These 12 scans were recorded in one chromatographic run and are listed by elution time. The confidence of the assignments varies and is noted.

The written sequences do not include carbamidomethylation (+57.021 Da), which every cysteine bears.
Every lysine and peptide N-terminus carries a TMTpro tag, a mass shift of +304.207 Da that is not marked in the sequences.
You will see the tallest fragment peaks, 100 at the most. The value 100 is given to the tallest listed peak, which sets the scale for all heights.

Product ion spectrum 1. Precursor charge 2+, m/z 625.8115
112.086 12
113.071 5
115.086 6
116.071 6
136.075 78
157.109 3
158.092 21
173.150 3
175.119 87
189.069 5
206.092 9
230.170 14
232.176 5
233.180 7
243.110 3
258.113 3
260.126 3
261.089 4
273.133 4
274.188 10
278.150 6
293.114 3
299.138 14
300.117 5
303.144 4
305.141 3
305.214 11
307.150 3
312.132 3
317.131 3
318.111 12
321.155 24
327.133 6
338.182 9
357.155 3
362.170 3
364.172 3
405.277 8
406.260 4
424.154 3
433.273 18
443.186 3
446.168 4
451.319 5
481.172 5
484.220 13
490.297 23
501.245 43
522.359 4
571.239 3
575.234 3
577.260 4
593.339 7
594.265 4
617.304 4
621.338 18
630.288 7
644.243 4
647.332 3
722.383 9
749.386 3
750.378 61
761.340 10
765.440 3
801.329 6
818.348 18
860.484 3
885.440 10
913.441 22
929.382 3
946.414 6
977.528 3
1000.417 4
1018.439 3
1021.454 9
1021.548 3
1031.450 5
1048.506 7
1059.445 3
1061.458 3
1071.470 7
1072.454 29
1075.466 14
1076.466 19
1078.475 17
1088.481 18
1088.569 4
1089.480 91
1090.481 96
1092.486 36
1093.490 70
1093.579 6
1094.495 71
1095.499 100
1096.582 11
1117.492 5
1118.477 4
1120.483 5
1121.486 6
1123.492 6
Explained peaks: imm R-NH3 (112.086), imm Y (136.075), y1-H2O (157.109), y1-NH3 (158.092), y1 (175.119), cleaved tag (305.214), internal-GME (318.111), y2-NH3 (321.155), y2 (338.182), a1 (405.277), internal-MEY (424.154), b1 (433.273), internal-GMEY (481.172), y3-NH3 (484.220), b2 (490.297), y3 (501.245), a3 (593.339), precursor-NH3++ (617.304), b3 (621.338), y4 (630.288), a4 (722.383), b4 (750.378), y6-NH3 (801.329), y6 (818.348), b5 (913.441)
Proposed sequence: QGMEYYR (0.99)
Calculated mass: 1249.6086 Da
Intensity explained: 37%
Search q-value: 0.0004
Protein's organism: Homo sapiens
Observed mass: 1249.608 Da

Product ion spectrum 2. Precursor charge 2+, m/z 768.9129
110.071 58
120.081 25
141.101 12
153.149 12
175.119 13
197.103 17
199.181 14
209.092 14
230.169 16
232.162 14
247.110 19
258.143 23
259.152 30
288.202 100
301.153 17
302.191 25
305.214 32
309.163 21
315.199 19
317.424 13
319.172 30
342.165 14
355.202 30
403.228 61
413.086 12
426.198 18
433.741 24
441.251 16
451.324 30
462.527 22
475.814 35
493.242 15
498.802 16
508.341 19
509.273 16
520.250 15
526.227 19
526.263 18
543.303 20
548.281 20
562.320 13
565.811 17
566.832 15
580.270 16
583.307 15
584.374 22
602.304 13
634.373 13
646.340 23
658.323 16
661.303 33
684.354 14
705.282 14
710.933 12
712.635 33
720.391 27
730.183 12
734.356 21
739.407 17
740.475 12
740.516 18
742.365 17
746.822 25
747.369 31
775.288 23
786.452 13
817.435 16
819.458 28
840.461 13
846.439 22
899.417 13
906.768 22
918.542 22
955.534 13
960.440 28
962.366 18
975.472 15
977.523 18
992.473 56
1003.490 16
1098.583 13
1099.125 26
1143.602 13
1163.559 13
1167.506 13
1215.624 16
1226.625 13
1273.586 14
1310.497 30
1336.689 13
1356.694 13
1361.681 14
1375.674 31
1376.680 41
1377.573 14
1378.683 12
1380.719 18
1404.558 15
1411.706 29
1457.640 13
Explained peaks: y1 (175.119), y2 (288.202), cleaved tag (305.214), y3 (403.228), b5 (720.391), y7 (817.435), b6 (819.458), y9-H2O (955.534)
Proposed sequence: SGDGVVTVDDLR (0.90)
Calculated mass: 1535.8116 Da
Intensity explained: 14%
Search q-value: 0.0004
Protein's organism: Homo sapiens
Observed mass: 1535.811 Da

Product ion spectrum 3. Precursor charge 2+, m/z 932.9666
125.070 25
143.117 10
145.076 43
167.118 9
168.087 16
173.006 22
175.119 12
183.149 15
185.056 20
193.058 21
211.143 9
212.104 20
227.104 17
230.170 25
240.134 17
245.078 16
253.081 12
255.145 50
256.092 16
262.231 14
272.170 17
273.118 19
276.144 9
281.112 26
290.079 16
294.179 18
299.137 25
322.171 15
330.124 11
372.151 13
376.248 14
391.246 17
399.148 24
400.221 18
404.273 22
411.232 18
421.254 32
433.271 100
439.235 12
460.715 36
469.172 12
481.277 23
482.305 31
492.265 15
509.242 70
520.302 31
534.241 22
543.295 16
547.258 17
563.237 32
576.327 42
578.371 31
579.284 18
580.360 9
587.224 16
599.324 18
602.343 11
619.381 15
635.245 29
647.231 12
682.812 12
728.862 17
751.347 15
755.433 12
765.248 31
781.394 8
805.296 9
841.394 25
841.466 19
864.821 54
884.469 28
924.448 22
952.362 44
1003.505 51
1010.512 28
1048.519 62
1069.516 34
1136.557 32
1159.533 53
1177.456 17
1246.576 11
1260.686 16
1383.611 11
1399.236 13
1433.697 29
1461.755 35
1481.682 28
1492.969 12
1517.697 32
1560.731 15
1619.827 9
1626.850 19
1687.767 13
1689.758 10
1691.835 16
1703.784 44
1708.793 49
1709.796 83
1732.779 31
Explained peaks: y1 (175.119), y2-NH3 (255.145), y2 (272.170), b1 (433.271), y4 (482.305), b2 (520.302), y5-NH3 (578.371), b3-NH3 (602.343), b3 (619.381), y6 (755.433), y7 (884.469), precursor-NH3++ (924.448), y9 (1159.533), y10 (1246.576), b9 (1383.611)
Proposed sequence: QSVSCDECIPLPR (0.99)
Calculated mass: 1863.9144 Da
Intensity explained: 18%
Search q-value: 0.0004
Protein's organism: Homo sapiens
Observed mass: 1863.919 Da

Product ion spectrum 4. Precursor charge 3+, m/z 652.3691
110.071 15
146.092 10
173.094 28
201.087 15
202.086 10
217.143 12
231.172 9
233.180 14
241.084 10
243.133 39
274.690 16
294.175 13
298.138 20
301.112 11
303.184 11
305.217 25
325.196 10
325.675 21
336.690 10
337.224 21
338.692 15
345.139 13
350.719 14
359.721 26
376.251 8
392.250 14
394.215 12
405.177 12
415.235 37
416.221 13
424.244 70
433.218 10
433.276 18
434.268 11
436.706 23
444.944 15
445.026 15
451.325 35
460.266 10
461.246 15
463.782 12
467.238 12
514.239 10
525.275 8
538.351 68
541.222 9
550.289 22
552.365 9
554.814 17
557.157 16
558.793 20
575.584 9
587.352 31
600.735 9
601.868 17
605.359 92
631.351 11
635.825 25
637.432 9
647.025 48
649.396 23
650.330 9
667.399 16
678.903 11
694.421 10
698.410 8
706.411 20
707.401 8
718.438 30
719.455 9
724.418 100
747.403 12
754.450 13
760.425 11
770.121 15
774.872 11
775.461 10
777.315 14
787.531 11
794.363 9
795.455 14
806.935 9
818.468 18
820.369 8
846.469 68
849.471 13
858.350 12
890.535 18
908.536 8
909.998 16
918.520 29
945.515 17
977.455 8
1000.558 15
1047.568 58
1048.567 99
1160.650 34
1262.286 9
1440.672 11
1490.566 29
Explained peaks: cleaved tag (305.217), y3-H2O++ (325.196), internal-AGES (345.139), b1 (433.276), y1 (451.325), y2 (538.351), y8++ (554.814), b3-H2O (587.352), b3 (605.359), y3-H2O (649.396), y3 (667.399), y4-H2O (706.411), y4-NH3 (707.401), b4 (718.438), y4 (724.418), y5 (795.455), y6-H2O (890.535), y6 (908.536), b6 (918.520), b7 (1047.568), b8 (1160.650)
Proposed sequence: QATLEAEIAGESK (0.99)
Calculated mass: 1954.0868 Da
Intensity explained: 33%
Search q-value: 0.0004
Protein's organism: Homo sapiens
Observed mass: 1954.085 Da

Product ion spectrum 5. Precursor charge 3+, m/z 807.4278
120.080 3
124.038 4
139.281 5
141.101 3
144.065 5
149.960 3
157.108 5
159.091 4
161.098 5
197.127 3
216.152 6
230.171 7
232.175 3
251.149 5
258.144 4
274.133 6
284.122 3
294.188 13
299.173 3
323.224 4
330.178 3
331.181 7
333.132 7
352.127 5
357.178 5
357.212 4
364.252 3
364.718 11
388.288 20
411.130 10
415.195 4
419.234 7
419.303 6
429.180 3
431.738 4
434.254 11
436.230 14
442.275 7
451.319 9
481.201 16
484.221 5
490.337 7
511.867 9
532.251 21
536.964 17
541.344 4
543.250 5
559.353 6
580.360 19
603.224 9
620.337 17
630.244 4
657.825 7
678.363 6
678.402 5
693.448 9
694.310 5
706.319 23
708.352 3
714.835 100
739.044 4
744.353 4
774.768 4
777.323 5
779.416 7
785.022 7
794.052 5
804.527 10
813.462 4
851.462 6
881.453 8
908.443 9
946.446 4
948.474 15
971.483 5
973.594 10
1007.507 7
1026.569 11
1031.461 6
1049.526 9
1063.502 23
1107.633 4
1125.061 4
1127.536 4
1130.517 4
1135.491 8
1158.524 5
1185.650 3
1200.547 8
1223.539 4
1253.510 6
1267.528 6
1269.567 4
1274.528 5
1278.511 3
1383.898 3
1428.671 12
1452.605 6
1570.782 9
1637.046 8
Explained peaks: imm W (159.091), internal-IDW (415.195), b1 (434.254), y1 (451.319), internal-DDHI (481.201), b6++ (532.251), y2 (580.360), y3 (693.448), b9-NH3++ (706.319), b9++ (714.835), b5 (948.474), b6 (1063.502), y6 (1107.633), b7 (1200.547), b9 (1428.671), y10-NH3 (1570.782)
Proposed sequence: ERDQDDHIDWLLEK (0.99)
Calculated mass: 2419.2629 Da
Intensity explained: 36%
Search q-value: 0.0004
Protein's organism: Homo sapiens
Observed mass: 2419.262 Da

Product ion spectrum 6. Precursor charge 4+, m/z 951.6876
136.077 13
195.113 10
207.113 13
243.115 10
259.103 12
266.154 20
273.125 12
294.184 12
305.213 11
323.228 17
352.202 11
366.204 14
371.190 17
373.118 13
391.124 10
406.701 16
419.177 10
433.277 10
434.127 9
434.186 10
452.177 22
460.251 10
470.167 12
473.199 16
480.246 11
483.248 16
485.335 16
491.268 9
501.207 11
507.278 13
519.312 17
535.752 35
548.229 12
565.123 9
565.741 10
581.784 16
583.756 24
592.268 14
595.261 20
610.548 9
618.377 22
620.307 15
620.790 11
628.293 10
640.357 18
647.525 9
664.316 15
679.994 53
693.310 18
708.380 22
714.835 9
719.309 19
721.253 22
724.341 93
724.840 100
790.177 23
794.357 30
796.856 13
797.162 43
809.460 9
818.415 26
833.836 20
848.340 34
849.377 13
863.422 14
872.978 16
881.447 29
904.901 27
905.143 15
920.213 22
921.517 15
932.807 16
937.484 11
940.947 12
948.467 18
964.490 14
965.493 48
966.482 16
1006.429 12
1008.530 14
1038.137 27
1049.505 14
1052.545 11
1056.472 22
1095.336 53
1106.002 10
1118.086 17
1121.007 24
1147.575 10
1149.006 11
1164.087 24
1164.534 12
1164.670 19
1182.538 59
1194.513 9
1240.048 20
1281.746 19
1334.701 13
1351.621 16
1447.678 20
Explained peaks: imm Y (136.077), cleaved tag (305.213), b1 (433.277), y6 (693.310), y13++ (724.341), y13++ 13C (724.840), y7 (794.357), a7 (937.484), b7-NH3 (948.467), b7 (965.493), y10-H2O (1164.534), y10 (1182.538), y24++ (1240.048), y13 (1447.678)
Proposed sequence: QASTGSELCSPSPGSGSFGEEPPAPQYTGPFCGR (0.60)
Observed mass: 3802.721 Da

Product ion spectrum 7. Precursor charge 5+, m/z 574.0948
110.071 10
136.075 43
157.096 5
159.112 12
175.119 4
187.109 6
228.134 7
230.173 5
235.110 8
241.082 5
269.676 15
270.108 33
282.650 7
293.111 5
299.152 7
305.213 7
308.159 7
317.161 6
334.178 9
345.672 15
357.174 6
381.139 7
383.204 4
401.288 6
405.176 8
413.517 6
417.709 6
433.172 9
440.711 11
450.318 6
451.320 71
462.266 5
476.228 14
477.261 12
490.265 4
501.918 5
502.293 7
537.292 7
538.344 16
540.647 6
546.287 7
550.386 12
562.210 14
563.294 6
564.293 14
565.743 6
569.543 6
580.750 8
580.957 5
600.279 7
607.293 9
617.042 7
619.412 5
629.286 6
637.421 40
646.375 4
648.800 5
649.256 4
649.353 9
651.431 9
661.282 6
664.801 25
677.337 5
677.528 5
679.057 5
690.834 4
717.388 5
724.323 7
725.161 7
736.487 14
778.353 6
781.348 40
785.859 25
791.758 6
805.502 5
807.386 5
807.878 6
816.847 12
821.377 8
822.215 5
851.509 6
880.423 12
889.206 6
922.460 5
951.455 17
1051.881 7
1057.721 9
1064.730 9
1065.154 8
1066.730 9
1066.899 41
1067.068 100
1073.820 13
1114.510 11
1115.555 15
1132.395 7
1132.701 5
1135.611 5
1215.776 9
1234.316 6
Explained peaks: imm Y (136.075), internal-GVA (228.134), internal-PGD (270.108), cleaved tag (305.213), internal-VAY (334.178), internal-VQE (357.174), internal-PGDY (433.172), y1 (451.320), b2 (477.261), internal-YVVQ (490.265), b3-H2O (546.287), y2 (550.386), internal-PGDYE (562.210), b3 (564.293), y3-H2O (619.412), y3 (637.421), y9++ (649.353), internal-PGDYEV (661.282), b4 (724.323), y4 (736.487), b5 (781.348), b6 (880.423), b7 (951.455), b8 (1114.510)
Proposed sequence: DGSCGVAYVVQEPGDYEVSVK (0.99)
Calculated mass: 2865.4352 Da
Intensity explained: 36%
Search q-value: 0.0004
Protein's organism: Homo sapiens
Observed mass: 2865.438 Da

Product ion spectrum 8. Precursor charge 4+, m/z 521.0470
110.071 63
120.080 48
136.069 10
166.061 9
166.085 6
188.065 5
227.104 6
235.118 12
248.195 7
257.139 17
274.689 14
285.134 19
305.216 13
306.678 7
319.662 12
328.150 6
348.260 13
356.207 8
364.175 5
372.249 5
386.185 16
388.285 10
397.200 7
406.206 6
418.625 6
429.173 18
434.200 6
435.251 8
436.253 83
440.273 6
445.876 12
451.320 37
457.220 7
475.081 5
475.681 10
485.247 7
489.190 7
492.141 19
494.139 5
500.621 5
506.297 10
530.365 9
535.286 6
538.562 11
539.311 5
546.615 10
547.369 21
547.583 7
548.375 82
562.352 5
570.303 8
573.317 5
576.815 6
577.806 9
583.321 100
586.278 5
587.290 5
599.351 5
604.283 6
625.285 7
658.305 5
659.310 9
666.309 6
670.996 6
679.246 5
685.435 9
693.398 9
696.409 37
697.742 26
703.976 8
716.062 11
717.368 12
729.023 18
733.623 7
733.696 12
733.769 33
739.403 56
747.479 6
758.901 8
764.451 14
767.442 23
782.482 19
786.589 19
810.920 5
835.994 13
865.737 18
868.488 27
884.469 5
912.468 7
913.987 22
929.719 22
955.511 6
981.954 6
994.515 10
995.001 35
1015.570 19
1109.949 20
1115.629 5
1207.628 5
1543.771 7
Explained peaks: imm H (110.071), imm F (120.080), y2++ (274.689), cleaved tag (305.216), y6+++ (356.207), b1 (436.253), y1 (451.320), internal-ATFH (457.220), y2-H2O (530.365), y2 (548.375), b7++ (576.815), b2 (583.321), y3 (685.435), y9++ (693.398), b3 (696.409), b4 (767.442), y4 (782.482), b5 (868.488), b6 (1015.570)
Proposed sequence: MFIATFHFPHPK (0.99)
Calculated mass: 2080.1578 Da
Intensity explained: 42%
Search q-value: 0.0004
Protein's organism: Homo sapiens
Observed mass: 2080.159 Da

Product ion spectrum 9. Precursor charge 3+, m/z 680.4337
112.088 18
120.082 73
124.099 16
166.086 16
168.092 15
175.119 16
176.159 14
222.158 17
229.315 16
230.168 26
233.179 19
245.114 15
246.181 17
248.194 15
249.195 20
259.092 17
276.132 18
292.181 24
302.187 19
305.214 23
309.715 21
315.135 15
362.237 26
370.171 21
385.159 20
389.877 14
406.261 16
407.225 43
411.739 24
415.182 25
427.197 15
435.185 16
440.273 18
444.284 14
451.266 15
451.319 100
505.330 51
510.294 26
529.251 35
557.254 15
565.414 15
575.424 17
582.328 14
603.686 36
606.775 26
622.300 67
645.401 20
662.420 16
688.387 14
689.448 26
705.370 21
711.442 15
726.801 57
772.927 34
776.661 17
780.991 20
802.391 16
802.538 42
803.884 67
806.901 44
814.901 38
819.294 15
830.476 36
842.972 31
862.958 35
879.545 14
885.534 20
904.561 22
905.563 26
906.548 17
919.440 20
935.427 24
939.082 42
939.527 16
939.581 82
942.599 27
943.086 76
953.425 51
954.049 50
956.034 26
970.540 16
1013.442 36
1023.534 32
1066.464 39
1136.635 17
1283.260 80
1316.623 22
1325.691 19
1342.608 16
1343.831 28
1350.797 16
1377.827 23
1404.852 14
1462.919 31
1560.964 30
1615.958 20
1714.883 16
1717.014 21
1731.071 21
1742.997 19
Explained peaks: imm R-NH3 (112.088), imm F (120.082), cleaved tag (305.214), b1 (406.261), y1 (451.319), b2 (505.330), b9++ (645.401), b4 (689.448), y10++ (711.442), b5 (802.538), y10-NH3 (1404.852)
Proposed sequence: TVLAISRPFISVK (0.90)
Calculated mass: 2038.2800 Da
Intensity explained: 15%
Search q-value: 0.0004
Protein's organism: Homo sapiens
Observed mass: 2038.279 Da

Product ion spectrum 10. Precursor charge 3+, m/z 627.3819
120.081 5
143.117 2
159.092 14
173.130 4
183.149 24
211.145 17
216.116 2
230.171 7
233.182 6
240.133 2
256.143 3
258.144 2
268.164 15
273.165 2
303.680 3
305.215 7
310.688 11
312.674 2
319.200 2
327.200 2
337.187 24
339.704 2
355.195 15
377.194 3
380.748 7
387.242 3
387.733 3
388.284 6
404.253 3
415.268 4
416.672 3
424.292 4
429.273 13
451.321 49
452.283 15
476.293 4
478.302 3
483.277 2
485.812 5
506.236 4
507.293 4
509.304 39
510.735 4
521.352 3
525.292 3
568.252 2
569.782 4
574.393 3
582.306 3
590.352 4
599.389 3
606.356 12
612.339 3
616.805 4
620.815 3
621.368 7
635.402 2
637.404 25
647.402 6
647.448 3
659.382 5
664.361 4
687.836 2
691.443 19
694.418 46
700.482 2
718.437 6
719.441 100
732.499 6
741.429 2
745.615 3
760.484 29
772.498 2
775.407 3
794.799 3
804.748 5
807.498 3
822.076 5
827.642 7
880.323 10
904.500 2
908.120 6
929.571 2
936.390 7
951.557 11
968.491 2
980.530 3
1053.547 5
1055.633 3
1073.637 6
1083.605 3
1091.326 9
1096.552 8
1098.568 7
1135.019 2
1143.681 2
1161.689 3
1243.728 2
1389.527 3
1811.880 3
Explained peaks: imm F (120.081), imm W (159.092), internal-PI-CO (183.149), internal-PI (211.145), internal-LGS-H2O (240.133), internal-LGS (258.144), internal-GPI (268.164), cleaved tag (305.215), y2-NH3++ (310.688), y2++ (319.200), internal-PLGS (355.195), y4++ (404.253), a1 (424.292), y1 (451.321), b1 (452.283), internal-PIPLG (478.302), b2 (509.304), b3 (606.356), precursor-H2O+++ (621.368), y2 (637.404), a4 (691.443), y3 (694.418), b4 (719.441), y4 (807.498), b6 (929.571), y6 (951.557), b8-H2O (1055.633), b8 (1073.637), y8-H2O (1143.681), y8 (1161.689), b10 (1243.728)
Proposed sequence: FGPIPLGSLGWK (0.99)
Calculated mass: 1879.1217 Da
Intensity explained: 59%
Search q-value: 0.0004
Protein's organism: Homo sapiens
Observed mass: 1879.124 Da

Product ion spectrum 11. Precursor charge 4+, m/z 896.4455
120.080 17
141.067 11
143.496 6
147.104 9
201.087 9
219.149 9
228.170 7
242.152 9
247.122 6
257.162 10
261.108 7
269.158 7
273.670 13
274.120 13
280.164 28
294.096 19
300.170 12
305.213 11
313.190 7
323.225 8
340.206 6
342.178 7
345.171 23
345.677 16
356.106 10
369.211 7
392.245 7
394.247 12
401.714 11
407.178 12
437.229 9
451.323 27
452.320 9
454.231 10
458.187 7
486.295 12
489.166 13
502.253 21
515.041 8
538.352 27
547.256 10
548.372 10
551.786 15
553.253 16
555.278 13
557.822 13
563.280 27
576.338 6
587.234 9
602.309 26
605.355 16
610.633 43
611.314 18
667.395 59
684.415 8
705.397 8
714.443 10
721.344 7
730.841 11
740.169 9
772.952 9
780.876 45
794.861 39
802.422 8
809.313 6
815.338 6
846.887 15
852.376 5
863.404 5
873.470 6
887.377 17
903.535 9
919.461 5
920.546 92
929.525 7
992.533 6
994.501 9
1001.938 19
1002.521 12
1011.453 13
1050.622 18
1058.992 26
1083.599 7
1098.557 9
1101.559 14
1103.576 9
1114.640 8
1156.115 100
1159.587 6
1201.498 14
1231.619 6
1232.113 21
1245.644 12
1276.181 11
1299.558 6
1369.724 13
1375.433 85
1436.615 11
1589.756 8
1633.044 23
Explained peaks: imm F (120.080), cleaved tag (305.213), b3++ (345.171), b1 (392.245), b4++ (401.714), b5++ (437.229), y1 (451.323), y2 (538.352), y3 (667.395), b10-H2O++ (721.344), b11++ (794.861), b4 (802.422), b5 (873.470), b15++ (1001.938), b7 (1101.559)
Proposed sequence: SHCIAEVENDEMPADLPSLAADFVESK (0.90)
Calculated mass: 3581.7515 Da
Intensity explained: 18%
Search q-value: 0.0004
Protein's organism: Homo sapiens
Observed mass: 3581.753 Da

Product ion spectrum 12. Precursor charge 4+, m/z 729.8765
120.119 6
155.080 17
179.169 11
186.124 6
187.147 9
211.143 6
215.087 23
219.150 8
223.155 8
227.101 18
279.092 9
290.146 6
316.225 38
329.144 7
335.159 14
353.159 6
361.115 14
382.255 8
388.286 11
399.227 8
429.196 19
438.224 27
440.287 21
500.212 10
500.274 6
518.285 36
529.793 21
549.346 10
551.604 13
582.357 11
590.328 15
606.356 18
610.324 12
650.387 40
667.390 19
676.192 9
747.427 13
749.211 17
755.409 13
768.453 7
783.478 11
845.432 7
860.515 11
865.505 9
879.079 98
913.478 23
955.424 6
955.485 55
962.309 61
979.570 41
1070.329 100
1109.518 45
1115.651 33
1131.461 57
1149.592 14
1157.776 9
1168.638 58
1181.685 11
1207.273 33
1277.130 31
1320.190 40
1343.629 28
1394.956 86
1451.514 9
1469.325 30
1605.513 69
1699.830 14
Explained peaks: b2 (549.346), y2 (582.357), b3 (650.387), b4 (747.427), y4 (768.453), b5 (860.515), y5 (865.505), b17-H2O++ (1109.518), y7 (1115.651), b7 (1149.592)
Proposed sequence: LMTPIECAMTMMSHIPSVMK (0.90)
Calculated mass: 2915.4771 Da
Intensity explained: 12%
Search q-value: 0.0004
Protein's organism: Homo sapiens
Observed mass: 2915.477 Da

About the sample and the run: Sampled organism(s): Homo sapiens. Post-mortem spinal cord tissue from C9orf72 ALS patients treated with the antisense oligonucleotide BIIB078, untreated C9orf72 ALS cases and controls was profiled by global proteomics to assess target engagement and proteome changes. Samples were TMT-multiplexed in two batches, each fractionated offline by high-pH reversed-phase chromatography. Proteins were proteolysed with trypsin. Measured on Orbitrap Astral (HCD).